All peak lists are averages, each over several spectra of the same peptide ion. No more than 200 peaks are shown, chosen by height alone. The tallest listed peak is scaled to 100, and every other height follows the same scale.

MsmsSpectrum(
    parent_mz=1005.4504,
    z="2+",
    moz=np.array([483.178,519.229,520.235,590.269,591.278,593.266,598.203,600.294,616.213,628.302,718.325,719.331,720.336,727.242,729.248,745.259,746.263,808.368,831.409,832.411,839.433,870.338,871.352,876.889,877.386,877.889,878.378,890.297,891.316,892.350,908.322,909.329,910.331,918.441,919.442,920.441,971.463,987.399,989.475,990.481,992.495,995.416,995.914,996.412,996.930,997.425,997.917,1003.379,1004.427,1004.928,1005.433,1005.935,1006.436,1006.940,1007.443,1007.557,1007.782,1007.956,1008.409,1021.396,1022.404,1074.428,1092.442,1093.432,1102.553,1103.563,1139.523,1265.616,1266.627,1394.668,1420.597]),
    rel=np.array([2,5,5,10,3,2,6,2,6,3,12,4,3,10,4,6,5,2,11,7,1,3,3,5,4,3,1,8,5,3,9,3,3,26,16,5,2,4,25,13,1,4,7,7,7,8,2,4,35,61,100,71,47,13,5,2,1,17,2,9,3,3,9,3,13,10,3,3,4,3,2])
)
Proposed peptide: EQQDDEYLASLQADQEK
Estimated confidence: 0.99
Elemental formula: C83H128N22O36
Share of listed intensity explained: 74%
Stretches of unproven order: E1-Q2, Q3-D5, D14-K17
Interpreted peaks:
483.178: b4-H2O
519.229: y4
590.269: y5
591.278: y5 13C
598.203: b5-H2O
616.213: b5
718.325: y6
719.331: y6 13C
720.336: y6 13C2
727.242: b6-H2O
745.259: b6
746.263: b6 13C
831.409: y7
832.411: y7 13C
876.889: y15^2
877.386: y15^2 13C
877.889: y15^2 13C2
878.378: y15^2 13C3
890.297: b7-H2O
908.322: b7
909.329: b7 13C
910.331: b7 13C2
918.441: y8
919.442: y8 13C
920.441: y8 13C2
971.463: y9-H2O
989.475: y9
990.481: y9 13C
996.930: precursor-NH3^2
997.425: precursor-NH3^2 13C
997.917: precursor-NH3^2 13C2
1003.379: b8-H2O
1005.433: precursor^2
1005.935: precursor^2 13C
1006.436: precursor^2 13C2
1006.940: precursor^2 13C3
1021.396: b8
1022.404: b8 13C
1074.428: b9-H2O
1092.442: b9
1093.432: b9 13C
1102.553: y10
1103.563: y10 13C
1265.616: y11
1266.627: y11 13C
1394.668: y12
1420.597: b12

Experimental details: Organism of origin: Zea mays. Ions fragmented via CID.